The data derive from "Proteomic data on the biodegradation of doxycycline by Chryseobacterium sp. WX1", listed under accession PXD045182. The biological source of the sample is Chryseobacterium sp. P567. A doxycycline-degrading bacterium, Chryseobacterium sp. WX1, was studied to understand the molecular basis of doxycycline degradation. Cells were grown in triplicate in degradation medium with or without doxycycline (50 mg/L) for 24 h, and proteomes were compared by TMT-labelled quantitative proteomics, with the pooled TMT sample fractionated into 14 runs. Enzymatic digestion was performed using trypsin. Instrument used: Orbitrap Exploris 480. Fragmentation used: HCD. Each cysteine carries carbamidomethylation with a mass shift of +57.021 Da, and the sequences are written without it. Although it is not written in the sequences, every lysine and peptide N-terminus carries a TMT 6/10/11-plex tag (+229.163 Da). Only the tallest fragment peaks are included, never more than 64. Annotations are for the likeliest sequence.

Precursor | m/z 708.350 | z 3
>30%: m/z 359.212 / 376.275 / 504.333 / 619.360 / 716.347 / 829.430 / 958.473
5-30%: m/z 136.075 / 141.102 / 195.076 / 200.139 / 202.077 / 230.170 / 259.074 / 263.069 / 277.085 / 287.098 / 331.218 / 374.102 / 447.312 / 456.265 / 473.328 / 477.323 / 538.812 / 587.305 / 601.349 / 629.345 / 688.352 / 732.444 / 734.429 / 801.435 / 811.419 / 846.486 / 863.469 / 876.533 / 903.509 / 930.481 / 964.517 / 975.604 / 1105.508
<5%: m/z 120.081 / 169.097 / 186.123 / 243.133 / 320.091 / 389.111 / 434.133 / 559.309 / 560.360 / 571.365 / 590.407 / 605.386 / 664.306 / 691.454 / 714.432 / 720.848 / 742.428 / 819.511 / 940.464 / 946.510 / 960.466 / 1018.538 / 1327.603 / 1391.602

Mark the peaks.
m/z 230.17: tag ion
m/z 243.13: internal EL
m/z 259.07: internal EM[Oxidation]-H2O
m/z 263.07: internal M[Oxidation]D
m/z 277.09: internal EM[Oxidation]
m/z 287.10: internal DGN
m/z 320.09: internal M[Oxidation]DG
m/z 331.22: a1
m/z 359.21: b1
m/z 376.28: y1
m/z 434.13: internal M[Oxidation]DGN
m/z 447.31: y2
m/z 456.27: b2
m/z 504.33: y3
m/z 559.31: a3
m/z 587.31: b3
m/z 601.35: y4-H2O
m/z 619.36: y4
m/z 688.35: a4
m/z 714.43: y5-H2O
m/z 716.35: b4
m/z 732.44: y5
m/z 801.44: a5
m/z 811.42: b5-H2O
m/z 829.43: b5
m/z 846.49: y6
m/z 903.51: y7
m/z 930.48: a6
m/z 940.46: b6-H2O
m/z 958.47: b6
m/z 1018.54: y8
m/z 1105.51: b7
m/z 1327.60: b10-CH4SO
m/z 1391.60: b10

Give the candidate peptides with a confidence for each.
EPMELEM[Oxidation]DGNIDGAK
ID confidence: 99%

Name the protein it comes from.
Rhodanese-like domain-containing protein (EU348_16500, A0A411DQU1, Chryseobacterium indologenes), residues 19 to 33.

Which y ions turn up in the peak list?
y1, y2, y3, y4, y5, y6, y7 and y8.

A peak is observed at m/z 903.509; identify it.
The annotation at m/z 903.509 is y7, which stands for the last 7 residues (GNIDGAK), charge 1+.